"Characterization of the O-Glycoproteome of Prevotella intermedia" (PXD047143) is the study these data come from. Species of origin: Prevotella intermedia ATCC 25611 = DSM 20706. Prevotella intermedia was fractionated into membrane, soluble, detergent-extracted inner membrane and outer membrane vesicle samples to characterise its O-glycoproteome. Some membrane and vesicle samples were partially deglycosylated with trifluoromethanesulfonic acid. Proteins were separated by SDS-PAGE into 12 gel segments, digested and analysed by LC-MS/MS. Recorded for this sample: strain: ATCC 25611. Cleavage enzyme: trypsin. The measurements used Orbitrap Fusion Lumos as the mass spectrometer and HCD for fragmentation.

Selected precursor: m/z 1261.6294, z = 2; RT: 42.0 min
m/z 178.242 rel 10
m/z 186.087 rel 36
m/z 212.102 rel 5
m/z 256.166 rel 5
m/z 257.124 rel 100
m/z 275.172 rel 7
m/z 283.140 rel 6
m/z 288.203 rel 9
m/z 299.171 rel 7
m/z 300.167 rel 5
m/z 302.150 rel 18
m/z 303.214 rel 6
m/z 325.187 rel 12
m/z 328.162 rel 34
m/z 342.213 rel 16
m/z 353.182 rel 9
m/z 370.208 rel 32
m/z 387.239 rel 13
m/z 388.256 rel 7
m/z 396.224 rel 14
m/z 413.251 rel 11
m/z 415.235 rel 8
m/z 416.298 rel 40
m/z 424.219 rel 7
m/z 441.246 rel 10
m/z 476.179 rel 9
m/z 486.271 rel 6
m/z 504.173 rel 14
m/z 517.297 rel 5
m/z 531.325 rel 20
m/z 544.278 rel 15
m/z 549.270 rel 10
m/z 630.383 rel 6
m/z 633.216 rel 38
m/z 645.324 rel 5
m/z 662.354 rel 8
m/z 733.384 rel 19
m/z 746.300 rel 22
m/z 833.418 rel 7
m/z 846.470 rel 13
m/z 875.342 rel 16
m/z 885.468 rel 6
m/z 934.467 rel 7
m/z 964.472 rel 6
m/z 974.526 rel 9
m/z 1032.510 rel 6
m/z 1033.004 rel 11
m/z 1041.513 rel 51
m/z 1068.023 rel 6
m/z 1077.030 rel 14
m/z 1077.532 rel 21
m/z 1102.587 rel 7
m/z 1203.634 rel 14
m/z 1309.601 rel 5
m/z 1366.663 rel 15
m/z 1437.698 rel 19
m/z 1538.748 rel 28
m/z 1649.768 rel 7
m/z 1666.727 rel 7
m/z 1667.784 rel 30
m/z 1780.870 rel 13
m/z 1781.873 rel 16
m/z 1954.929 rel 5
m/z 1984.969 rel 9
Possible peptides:
#1 ANAIAPGFIETAM[Dioxidation]TQQLSDDIRK	90%
Precursor mass error: -1.6 ppm
Share of listed intensity explained: 69%
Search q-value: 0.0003
Source protein: 3-oxoacyl-[acyl-carrier-protein] reductase (fabG, A0A0H5BA35)
Position in protein: 181-203
Residues the ladder does not order: A1-N2, S18-D19, R22-K23
Explained peaks:
m/z 178.242 rel 10 id unknown
m/z 186.087 rel 36 id b2
m/z 212.102 rel 5 id unknown
m/z 256.166 rel 5 id AIA internal
m/z 257.124 rel 100 id b3
m/z 275.172 rel 7 id unknown
m/z 283.140 rel 6 id unknown
m/z 288.203 rel 9 id unknown
m/z 299.171 rel 7 id NAI internal
m/z 300.167 rel 5 id unknown
m/z 302.150 rel 18 id PGF internal
m/z 303.214 rel 6 id y2
m/z 325.187 rel 12 id unknown
m/z 328.162 rel 34 id unknown
m/z 342.213 rel 16 id a4
m/z 353.182 rel 9 id b4-NH3
m/z 370.208 rel 32 id b4
m/z 387.239 rel 13 id unknown
m/z 388.256 rel 7 id unknown
m/z 396.224 rel 14 id unknown
m/z 413.251 rel 11 id a5
m/z 415.235 rel 8 id PGFI internal
m/z 416.298 rel 40 id y3
m/z 424.219 rel 7 id b5-NH3
m/z 441.246 rel 10 id b5
m/z 476.179 rel 9 id unknown
m/z 486.271 rel 6 id unknown
m/z 504.173 rel 14 id unknown
m/z 517.297 rel 5 id unknown
m/z 531.325 rel 20 id y4
m/z 544.278 rel 15 id PGFIE internal
m/z 549.270 rel 10 id unknown
m/z 630.383 rel 6 id unknown
m/z 633.216 rel 38 id unknown
m/z 645.324 rel 5 id PGFIET internal
m/z 662.354 rel 8 id unknown
m/z 733.384 rel 19 id y6
m/z 746.300 rel 22 id unknown
m/z 833.418 rel 7 id unknown
m/z 846.470 rel 13 id y7
m/z 875.342 rel 16 id unknown
m/z 885.468 rel 6 id unknown
m/z 934.467 rel 7 id unknown
m/z 964.472 rel 6 id y16++
m/z 974.526 rel 9 id y8
m/z 1032.510 rel 6 id y18-H2O++
m/z 1033.004 rel 11 id y18-NH3++
m/z 1041.513 rel 51 id y18++
m/z 1068.023 rel 6 id y19-H2O++
m/z 1077.030 rel 14 id y19++
m/z 1077.532 rel 21 id y19++ 13C
m/z 1102.587 rel 7 id y9
m/z 1203.634 rel 14 id y10
m/z 1309.601 rel 5 id unknown
m/z 1366.663 rel 15 id y11
m/z 1437.698 rel 19 id y12
m/z 1538.748 rel 28 id y13
m/z 1649.768 rel 7 id y14-H2O
m/z 1666.727 rel 7 id unknown
m/z 1667.784 rel 30 id y14
m/z 1780.870 rel 13 id y15
m/z 1781.873 rel 16 id y15 13C
m/z 1954.929 rel 5 id unknown
m/z 1984.969 rel 9 id y17